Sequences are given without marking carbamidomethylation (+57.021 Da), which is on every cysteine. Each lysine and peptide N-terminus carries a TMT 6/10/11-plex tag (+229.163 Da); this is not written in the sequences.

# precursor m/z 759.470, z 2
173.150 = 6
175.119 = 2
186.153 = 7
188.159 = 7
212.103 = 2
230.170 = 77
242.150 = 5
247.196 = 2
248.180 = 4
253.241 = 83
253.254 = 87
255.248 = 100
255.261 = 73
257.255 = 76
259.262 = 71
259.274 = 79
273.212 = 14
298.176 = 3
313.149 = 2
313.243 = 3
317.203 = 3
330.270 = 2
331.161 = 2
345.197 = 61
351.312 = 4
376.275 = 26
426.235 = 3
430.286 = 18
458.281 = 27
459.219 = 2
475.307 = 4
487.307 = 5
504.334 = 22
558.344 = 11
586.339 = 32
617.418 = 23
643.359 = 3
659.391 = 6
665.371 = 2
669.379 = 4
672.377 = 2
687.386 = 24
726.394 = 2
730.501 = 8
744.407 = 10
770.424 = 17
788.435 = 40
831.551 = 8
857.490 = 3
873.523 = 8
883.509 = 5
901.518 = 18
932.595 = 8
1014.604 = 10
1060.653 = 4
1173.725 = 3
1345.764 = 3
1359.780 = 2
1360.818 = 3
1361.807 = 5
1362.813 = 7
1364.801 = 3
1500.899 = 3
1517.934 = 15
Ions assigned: 230.17 = cleaved tag | 313.15 = int. QTT-H2O | 317.20 = a1 | 331.16 = int. QTT | 345.20 = b1 | 376.28 = y1 | 430.29 = a2 | 458.28 = b2 | 487.31 = y2-NH3 | 504.33 = y2 | 558.34 = a3 | 586.34 = b3 | 617.42 = y3 | 659.39 = a4 | 669.38 = b4-H2O | 687.39 = b4 | 730.50 = y4 | 770.42 = b5-H2O | 788.44 = b5 | 831.55 = y5 | 873.52 = a6 | 883.51 = b6-H2O | 901.52 = b6 | 932.60 = y6 | 1014.60 = b7 | 1060.65 = y7 | 1517.93 = precursor
Interpretation: DLQTTIIQK (confidence 99%)
Modified residues: only the fixed ones; Chemical formula: C62[13C]8H122N14[15N]2O20; Monoisotopic mass: 1516.9230 Da; Intensity explained: 41%; Protein match: AFG3 family protein (MGAL_10B040840, A0A8B6DJM9); Location: 515-523; Observed mass: 1516.925 Da; Stretches of unproven order: none

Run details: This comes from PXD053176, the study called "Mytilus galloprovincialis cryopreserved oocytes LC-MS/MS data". Sample species: Mytilus galloprovincialis. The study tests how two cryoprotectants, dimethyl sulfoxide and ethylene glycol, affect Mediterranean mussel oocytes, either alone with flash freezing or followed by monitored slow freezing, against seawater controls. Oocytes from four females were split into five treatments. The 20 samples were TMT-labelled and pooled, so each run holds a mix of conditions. Sample details: material: oocytes; multiplexed conditions: seawater control, DMSO 1.5 M, ethylene glycol 1.5 M, each cryoprotectant with flash freezing or monitored slow freezing; fraction: 5. Proteolysis was carried out with trypsin. Which instrument? LTQ Orbitrap Elite.